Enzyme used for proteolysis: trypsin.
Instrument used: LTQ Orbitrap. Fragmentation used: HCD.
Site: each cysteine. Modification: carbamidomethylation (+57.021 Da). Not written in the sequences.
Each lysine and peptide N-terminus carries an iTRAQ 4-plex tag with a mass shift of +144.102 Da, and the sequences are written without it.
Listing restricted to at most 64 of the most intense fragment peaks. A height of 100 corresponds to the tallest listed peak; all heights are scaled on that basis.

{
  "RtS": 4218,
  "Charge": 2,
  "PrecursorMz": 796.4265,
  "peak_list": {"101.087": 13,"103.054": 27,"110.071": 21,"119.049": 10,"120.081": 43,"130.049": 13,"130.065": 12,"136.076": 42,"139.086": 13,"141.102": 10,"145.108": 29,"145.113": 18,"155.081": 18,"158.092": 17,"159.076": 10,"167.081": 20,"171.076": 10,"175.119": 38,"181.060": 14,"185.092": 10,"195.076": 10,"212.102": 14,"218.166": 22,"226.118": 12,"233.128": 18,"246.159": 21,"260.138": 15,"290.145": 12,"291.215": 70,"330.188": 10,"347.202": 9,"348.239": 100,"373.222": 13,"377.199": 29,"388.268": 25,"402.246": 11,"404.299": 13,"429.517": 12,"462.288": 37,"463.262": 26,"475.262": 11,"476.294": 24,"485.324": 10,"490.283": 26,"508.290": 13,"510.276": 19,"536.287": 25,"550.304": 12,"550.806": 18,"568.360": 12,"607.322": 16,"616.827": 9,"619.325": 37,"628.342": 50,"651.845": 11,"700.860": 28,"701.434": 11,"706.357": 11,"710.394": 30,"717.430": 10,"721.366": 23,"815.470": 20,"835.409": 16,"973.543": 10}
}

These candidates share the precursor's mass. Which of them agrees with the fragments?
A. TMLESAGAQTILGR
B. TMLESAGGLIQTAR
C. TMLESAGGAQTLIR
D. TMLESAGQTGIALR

The answer is B.

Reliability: secure, 99%
Marked peaks: 175.119 [y1 +R]; 347.202 [y3 +TA]; 475.262 [y4 +Q]; 701.434 [y6 +LI]; 815.470 [y8 +GG]; 973.543 [y10 +SA]; 246.159 [b1 +T]; 377.199 [b2 +M]; 490.283 [b3 +L]; 619.325 [b4 +E]; 706.357 [b5 +S]; 158.092 [y1-NH3]; 218.166 [a1]; 462.288 [a3]